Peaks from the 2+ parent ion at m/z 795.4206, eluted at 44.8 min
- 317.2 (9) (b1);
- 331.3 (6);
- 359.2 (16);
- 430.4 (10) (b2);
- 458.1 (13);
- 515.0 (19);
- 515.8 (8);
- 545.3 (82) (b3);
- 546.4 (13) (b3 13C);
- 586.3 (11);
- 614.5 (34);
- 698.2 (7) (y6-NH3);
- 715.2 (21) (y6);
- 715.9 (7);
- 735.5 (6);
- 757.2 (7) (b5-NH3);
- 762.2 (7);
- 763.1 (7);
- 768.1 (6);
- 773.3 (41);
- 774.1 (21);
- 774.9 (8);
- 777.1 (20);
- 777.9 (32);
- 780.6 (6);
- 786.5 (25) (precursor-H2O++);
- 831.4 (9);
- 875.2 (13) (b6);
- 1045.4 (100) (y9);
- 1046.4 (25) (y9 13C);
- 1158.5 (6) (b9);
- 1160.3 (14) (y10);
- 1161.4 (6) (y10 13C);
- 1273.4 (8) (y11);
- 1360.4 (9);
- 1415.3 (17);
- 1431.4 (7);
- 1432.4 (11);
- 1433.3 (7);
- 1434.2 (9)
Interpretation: (+229.16)-SIDTQTPSVQER
Est. probability: 0.99
PTMs: a TMT 6/10/11-plex tag on the N-terminus

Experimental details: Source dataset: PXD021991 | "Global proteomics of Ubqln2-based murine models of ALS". Species listed for the study: Homo sapiens and Mus musculus. Sample details: material: hippocampus; tmt channels: Ubqln2 knockout and wild type littermates mixed; method: TMT10-plex SPS-MS3, Orbitrap Fusion; fraction: 8. Proteolysis was carried out with trypsin. Fragmentation: CID. Low-resolution MS/MS; allow 0.5 m/z on fragment masses.